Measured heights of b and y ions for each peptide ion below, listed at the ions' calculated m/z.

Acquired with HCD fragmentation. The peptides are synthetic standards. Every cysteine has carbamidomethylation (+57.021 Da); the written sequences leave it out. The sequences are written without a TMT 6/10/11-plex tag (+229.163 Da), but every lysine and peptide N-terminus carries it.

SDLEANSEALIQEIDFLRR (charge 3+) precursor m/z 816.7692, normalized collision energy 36
175.119 36 y_1
296.190 100 y_4++
317.202 4 b_1
331.220 2 y_2
353.703 2 y_5++
410.245 13 y_6++
432.229 26 b_2
474.767 2 y_7++
538.796 4 y_8++
545.313 11 b_3
591.373 17 y_4
595.338 6 y_9++
651.880 4 y_10++
674.356 34 b_4
687.399 15 y_11++
706.399 6 y_5
745.393 26 b_5
795.436 2 y_13++
819.484 4 y_6
852.457 2 y_14++
859.436 23 b_6
887.976 11 y_15++
946.468 11 b_7
948.526 6 y_7
952.497 4 y_16++
1009.039 19 y_17++
1066.553 4 y_18++
1075.510 21 b_8
1137.594 17 b_18++
1189.669 6 y_9
1259.632 23 b_10
1302.753 2 y_10
1372.716 9 b_11
1629.817 2 b_13
1857.928 6 b_15

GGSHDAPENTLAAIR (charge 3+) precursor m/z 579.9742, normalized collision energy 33
175.119 5 y_1
284.656 18 b_4++
288.203 1 y_2
342.169 100 b_5++
344.213 1 b_2
359.240 3 y_3
377.688 31 b_6++
426.214 5 b_7++
430.277 9 y_4
431.245 10 b_3
490.735 4 b_8++
492.777 13 y_9++
528.296 1 y_10++
543.361 8 y_5
547.757 3 b_9++
568.304 6 b_4
598.281 2 b_10++
644.409 8 y_6
683.331 27 b_5
690.341 1 b_12++
726.365 4 y_14++
754.368 17 b_6
758.452 20 y_7
887.495 13 y_8
984.547 39 y_9
1055.584 7 y_10
1170.611 3 y_11

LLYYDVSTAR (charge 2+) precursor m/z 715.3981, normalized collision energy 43
175.119 86 y_1
246.156 16 y_2
343.254 100 b_1
347.204 9 y_3
434.236 11 y_4
456.338 59 b_2
533.304 92 y_5
619.402 37 b_3
648.331 6 y_6
782.465 9 b_4
811.394 7 y_7
897.492 49 b_5
974.458 9 y_8
996.560 4 b_6
1083.592 3 b_7
1087.542 12 y_9